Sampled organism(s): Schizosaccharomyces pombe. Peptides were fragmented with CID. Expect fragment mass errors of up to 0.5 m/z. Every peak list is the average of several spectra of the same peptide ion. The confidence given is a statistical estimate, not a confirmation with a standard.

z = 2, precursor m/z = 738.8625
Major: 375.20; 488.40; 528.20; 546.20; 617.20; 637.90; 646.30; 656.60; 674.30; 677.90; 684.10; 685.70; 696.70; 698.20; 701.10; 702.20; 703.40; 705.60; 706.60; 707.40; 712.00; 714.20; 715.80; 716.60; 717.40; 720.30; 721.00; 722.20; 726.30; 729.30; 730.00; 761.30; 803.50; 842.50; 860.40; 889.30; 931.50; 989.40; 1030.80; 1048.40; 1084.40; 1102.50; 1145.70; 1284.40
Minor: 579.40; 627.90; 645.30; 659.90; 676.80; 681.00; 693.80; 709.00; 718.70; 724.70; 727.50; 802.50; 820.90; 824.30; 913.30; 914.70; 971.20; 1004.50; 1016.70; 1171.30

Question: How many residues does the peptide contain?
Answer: 13 amino acid residues.

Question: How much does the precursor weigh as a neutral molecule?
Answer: By the relation M = (m/z − 1.00728) × 2, M is 1475.710 Da.

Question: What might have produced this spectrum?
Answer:
* DSEDVQSVEISLR (0.99)

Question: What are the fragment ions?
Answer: 617.20 -> y_5, 931.50 -> y_8, 803.50 -> y_7, 375.20 -> y_3, 716.60 -> y_6, 730.00 -> parent-H2O^2, 546.20 -> b_5, 1102.50 -> b_10, 488.40 -> y_4, 860.40 -> b_8, 674.30 -> b_6, 528.20 -> b_5-H2O, 761.30 -> b_7, 989.40 -> b_9, 646.30 -> a_6, 637.90 -> y_11^2, 1145.70 -> y_10, 914.70 -> y_8-NH3

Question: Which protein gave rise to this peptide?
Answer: UPF0588 membrane protein C20F10.02c (SPBC20F10.02c, O42972), residues 139 to 151.